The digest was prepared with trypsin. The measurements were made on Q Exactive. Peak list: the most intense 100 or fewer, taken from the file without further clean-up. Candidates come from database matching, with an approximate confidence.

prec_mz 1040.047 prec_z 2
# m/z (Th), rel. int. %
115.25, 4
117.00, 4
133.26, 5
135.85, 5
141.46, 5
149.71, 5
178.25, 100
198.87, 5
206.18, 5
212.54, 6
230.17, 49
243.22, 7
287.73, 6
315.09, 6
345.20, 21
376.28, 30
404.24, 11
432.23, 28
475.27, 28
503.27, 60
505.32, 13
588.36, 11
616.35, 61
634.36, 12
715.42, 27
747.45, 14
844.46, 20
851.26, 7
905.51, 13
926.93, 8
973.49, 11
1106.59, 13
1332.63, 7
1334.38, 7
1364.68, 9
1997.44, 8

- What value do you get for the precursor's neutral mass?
  Mass (neutral) 2078.079 Da, computed as (m/z − 1.00728) × 2.

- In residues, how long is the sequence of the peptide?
  It contains 15 residues.

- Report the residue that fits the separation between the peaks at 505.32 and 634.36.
  The gap is 129.04, which matches glutamate (E), residue mass 129.04.

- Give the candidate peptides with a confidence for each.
  [+229.1629]-DSALVEESNGTLEEK[+229.1629], 99%

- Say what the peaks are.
  230.17 intact tag | 345.20 b_1 | 376.28 y_1 | 404.24 a_2 | 432.23 b_2 | 475.27 a_3 | 503.27 b_3 | 505.32 y_2 | 588.36 a_4 | 616.35 b_4 | 634.36 y_3 | 715.42 b_5 | 747.45 y_4 | 844.46 b_6 | 905.51 y_6 | 1106.59 y_8 | 1364.68 y_10

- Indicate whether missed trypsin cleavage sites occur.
  None.

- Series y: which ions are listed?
  y1, y2, y3, y4, y6, y8 and y10.

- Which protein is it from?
  tRNA (adenine(58)-N(1))-methyltransferase non-catalytic subunit TRM6 (TRMT6, Q9UJA5), residues 281 to 295.